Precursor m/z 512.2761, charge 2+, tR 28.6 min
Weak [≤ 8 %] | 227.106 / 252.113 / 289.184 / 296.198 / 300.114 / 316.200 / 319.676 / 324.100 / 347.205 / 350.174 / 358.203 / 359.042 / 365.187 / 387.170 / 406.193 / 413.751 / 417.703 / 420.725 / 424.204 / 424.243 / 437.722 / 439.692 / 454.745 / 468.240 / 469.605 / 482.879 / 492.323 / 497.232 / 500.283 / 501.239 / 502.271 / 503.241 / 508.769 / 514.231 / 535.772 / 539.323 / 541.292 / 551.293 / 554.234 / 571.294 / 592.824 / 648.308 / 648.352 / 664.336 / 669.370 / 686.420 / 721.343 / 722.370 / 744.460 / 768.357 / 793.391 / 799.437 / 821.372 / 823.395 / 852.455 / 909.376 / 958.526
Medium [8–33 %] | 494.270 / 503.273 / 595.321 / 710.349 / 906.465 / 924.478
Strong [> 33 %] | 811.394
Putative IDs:
#1 VLTDTFTAR	0.99
Formula: C45H74N12O15
Mass error: -2.0 ppm
Share of listed intensity explained: 55%
Backbone bonds with an ion: 6 of 8
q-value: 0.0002
Measured neutral mass: 1022.538 Da
Order taken from the database: T7-R9
Annotated peaks: 347.205 = y3; 494.270 = y4; 595.321 = y5; 710.349 = y6; 811.394 = y7; 406.193 = y7²⁺; 924.478 = y8; 793.391 = y7-H2O; 906.465 = y8-H2O; 296.198 = b3-H2O; 503.273 = parent-H2O²⁺; 350.174 = int TFT

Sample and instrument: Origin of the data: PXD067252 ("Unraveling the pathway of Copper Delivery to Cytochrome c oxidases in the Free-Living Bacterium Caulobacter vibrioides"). Organism(s): Caulobacter vibrioides NA1000. Experimental condition: strain: NA1000; material: whole cells. Digestion of the proteins employed trypsin. Measured on timsTOF Pro.